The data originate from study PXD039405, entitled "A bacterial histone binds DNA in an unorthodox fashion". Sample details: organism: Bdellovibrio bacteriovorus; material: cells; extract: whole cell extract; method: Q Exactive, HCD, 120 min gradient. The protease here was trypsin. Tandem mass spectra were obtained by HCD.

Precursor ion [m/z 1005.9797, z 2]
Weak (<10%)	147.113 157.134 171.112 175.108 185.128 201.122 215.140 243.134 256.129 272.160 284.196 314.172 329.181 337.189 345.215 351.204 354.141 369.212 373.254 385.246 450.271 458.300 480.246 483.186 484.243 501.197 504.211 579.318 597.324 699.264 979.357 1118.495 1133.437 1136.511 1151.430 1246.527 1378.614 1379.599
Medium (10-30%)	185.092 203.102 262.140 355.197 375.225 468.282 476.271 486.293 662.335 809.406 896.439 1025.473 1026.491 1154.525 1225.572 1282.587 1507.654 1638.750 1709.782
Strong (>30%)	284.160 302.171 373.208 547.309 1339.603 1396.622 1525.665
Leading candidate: TTVAIEGGGAEESFDATIDK - 0.99
Error: +0.9 ppm; Bond coverage: 17 of 19; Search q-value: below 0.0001; From protein: FHA domain-containing protein (B9G79_14330, A0A1Z3NAZ7); Residues: 591-610
Explained peaks: 147.113: y_1 | 157.134: AI-28 internal | 171.112: VA internal | 175.108: a_2 | 185.092: b_2-18 | 185.128: AI internal | 201.122: TV internal | 203.102: b_2 | 215.140: TI internal | 243.134: IE internal | 262.140: y_2 | 272.160: TVA internal | 284.160: b_3-18 | 284.196: VAI internal | 302.171: b_3 | 314.172: AIE internal | 345.215: a_4 | 355.197: b_4-18 | 373.208: b_4 | 375.225: y_3 | 385.246: TVAI internal | 458.300: a_5 | 468.282: b_5-18 | 476.271: y_4 | 486.293: b_5 | 547.309: y_5 | 597.324: b_6-18 | 662.335: y_6 | 809.406: y_7 | 896.439: y_8 | 1025.473: y_9 | 1136.511: y_10-18 | 1154.525: y_10 | 1282.587: y_12 | 1339.603: y_13 | 1378.614: y_14-18 | 1379.599: y_14-17 | 1396.622: y_14 | 1507.654: y_15-18 | 1525.665: y_15 | 1638.750: y_16 | 1709.782: y_17